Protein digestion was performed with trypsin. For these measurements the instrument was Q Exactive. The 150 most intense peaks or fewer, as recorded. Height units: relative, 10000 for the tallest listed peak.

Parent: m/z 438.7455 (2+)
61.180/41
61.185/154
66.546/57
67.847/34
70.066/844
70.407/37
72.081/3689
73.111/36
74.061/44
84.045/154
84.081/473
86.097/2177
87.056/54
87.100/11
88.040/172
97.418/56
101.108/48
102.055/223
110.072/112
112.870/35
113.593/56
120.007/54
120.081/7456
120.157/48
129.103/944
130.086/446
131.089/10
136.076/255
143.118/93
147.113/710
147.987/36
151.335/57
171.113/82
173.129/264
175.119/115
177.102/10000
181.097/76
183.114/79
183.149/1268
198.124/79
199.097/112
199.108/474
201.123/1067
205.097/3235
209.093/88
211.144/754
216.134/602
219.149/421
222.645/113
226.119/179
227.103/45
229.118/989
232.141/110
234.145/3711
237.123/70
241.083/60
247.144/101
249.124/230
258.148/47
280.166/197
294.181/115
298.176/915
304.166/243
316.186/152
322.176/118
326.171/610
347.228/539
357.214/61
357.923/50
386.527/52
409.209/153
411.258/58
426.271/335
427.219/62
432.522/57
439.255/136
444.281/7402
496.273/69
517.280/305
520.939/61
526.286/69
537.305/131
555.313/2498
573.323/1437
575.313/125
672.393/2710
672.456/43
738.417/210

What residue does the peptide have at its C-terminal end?
K = lysine.

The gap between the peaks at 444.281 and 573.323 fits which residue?
The residue matching the gap of 129.042 is glutamate (E), residue mass 129.043.

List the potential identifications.
GFVEPISK, probability 0.99

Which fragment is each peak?
147.11 y1+ | 234.15 y2+ | 347.23 y3+ | 444.28 y4+ | 222.65 y4++ | 573.32 y5+ | 672.39 y6+ | 205.10 b2+ | 304.17 b3+ | 129.10 y1-H2O+ | 130.09 y1-NH3+ | 216.13 y2-H2O+ | 426.27 y4-H2O+ | 555.31 y5-H2O+ | 177.10 a2+ | 173.13 IS-CO internal | 183.11 IS-H2O internal | 183.15 PI-CO internal | 199.11 EP-CO internal | 201.12 IS internal | 209.09 EP-H2O internal | 211.14 PI internal | 219.15 FV-CO internal | 227.10 EP internal | 229.12 VE internal | 247.14 FV internal | 280.17 PIS-H2O internal | 298.18 PIS internal | 326.17 VEP internal | 427.22 EPIS internal | 439.26 VEPI internal | 70.07 imm P | 72.08 imm V | 84.05 imm E-H2O | 84.08 imm K-NH3 | 86.10 imm L/I | 101.11 imm K | 102.06 imm E | 120.08 imm F | 87.10 imm L/I isotope | 131.09 y1-NH3+ isotope

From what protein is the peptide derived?
Fe-S cluster assembly protein SufB (sufB, A0A0B7GT40, Treponema phagedenis), residues 463 to 470; number of other genes with the same peptide: 2.